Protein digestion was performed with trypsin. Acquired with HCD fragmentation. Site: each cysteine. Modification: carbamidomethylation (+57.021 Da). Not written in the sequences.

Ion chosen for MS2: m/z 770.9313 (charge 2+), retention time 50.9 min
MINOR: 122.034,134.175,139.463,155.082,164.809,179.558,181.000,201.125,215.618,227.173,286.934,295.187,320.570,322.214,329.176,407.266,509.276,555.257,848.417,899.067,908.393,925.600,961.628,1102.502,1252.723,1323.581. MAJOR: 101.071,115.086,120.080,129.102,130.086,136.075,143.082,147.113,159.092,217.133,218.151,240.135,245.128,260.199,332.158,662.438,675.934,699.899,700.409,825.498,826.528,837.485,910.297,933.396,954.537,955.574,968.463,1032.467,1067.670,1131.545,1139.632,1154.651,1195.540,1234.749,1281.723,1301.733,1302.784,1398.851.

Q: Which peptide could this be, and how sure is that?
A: AAPFSLEYRVFLK
P(correct): 99%

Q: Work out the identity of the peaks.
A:
y1 147.113
y2 260.199
y3 407.266
y5 662.438
y6 825.498
y7 954.537
y9 1154.651
y10 1301.733
y11²⁺ 699.899
b2 143.082
b3 240.135
y1-H2O 129.102
y1-NH3 130.086
a2 115.086
imm. F 120.080
imm. Y 136.075

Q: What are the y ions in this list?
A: y1, y2, y3, y5, y6, y7, y9, y10 and y11.

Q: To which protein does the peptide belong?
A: Inorganic pyrophosphatase (PPA1, Q15181), residues 10 to 22.